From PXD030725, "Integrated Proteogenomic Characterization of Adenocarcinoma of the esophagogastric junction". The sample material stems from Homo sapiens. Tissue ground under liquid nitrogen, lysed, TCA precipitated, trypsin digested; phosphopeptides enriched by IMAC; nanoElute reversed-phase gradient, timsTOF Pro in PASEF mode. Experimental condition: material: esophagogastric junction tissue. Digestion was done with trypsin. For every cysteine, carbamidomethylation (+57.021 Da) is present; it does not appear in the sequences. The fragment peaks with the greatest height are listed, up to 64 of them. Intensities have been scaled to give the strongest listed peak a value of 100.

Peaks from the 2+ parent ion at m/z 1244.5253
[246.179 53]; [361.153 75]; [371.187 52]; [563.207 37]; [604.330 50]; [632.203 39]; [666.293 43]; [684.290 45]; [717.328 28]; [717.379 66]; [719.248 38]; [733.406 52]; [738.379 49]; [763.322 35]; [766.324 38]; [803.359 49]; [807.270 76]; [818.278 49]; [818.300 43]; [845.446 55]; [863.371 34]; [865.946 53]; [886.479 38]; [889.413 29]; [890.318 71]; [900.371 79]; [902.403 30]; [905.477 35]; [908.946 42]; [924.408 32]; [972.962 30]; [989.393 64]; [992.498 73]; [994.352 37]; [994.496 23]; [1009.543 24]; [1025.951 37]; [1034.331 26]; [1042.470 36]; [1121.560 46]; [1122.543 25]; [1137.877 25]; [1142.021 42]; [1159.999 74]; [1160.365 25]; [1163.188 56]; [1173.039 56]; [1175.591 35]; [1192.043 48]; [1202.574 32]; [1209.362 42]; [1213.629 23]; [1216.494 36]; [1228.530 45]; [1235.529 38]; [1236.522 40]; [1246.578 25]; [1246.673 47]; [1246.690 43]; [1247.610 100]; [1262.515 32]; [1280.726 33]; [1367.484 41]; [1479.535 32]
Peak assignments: y2+ +VK (246.179) | y6+ (717.379) | y7+ +Q (845.446) | y8+ +F (992.498) | y9+ +E (1121.560) | b6+ (563.207) | b8+ +ED (807.270) | b13+ (1367.484) | b9-H2O+ (890.318) | p-H2O++ (1235.529)
Best match: GGGEDFEDTCGELEFQNDEIVK
ID confidence: 0.90
Not ruled out: -
Modifications: only the fixed ones; Monoisotopic mass: 2487.0384 Da; Matched intensity: 20%; Backbone bonds with an ion: 7 of 21; Source protein: Sodium/calcium exchanger 1 (SLC8A1, P32418); Position in protein: 583-604; Protein's organism: Homo sapiens; Precursor neutral mass: 2487.036 Da